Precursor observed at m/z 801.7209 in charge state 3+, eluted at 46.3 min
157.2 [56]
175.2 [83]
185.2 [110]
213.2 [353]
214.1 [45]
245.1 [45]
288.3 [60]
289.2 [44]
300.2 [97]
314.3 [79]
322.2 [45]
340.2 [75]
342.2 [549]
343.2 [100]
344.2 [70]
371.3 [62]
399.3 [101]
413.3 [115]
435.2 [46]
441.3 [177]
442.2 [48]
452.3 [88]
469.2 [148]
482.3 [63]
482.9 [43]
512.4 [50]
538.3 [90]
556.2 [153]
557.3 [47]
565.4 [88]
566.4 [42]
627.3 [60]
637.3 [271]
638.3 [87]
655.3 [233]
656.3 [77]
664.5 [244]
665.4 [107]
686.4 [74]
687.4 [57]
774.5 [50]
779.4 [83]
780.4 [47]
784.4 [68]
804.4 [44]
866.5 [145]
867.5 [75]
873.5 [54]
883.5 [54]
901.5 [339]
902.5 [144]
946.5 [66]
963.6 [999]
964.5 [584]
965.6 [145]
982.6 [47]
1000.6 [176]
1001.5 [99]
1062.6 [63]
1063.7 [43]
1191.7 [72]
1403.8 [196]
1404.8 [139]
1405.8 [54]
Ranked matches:
#1 N(+0.98)SHESVFVVPDEVPSDVLYNR	98%
Modified residues: deamidation on N1
Calculated mass: 2402.1390 Da
Precursor error: +0.8 ppm
Matched intensity: 72%
From protein: Hexamerin 70b (Hex70b, Q6J4Q1)
Protein positions: 558-578
Protein's organism: Apis mellifera
Neutral mass: 2402.141 Da
Annotated peaks: 175.2 [y_1]; 452.3 [y_3]; 565.4 [y_4]; 664.5 [y_5]; 779.4 [y_6]; 866.5 [y_7]; 963.6 [y_8]; 482.3 [y_8(2+)]; 1062.6 [y_9]; 1191.7 [y_10]; 1403.8 [y_12]; 340.2 [b_3]; 469.2 [b_4]; 556.2 [b_5]; 655.3 [b_6]; 901.5 [b_8]; 1000.6 [b_9]; 157.2 [y_1-18]; 435.2 [y_3-17]; 946.5 [y_8-17]; 185.2 [b_2-18]; 322.2 [b_3-18]; 538.3 [b_5-18]; 637.3 [b_6-18]; 784.4 [b_7-18]; 883.5 [b_8-18]; 982.6 [b_9-18]; 441.3 [a_4]; 627.3 [a_6]; 774.5 [a_7]; 873.5 [a_8]; 557.3 [b_5 iso1]; 566.4 [y_4 iso1]; 656.3 [b_6 iso1]; 665.4 [y_5 iso1]; 780.4 [y_6 iso1]; 867.5 [y_7 iso1]; 902.5 [b_8 iso1]; 964.5 [y_8 iso1]; 1001.5 [b_9 iso1]; 1063.7 [y_9 iso1]; 1404.8 [y_12 iso1]

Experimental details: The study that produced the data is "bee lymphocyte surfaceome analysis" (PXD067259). This one is from Apis mellifera. For digestion, trypsin was used. The spectra come from Orbitrap Exploris 240, and fragmentation was by HCD. Fragments were measured at unit resolution, so match them within 0.5 m/z.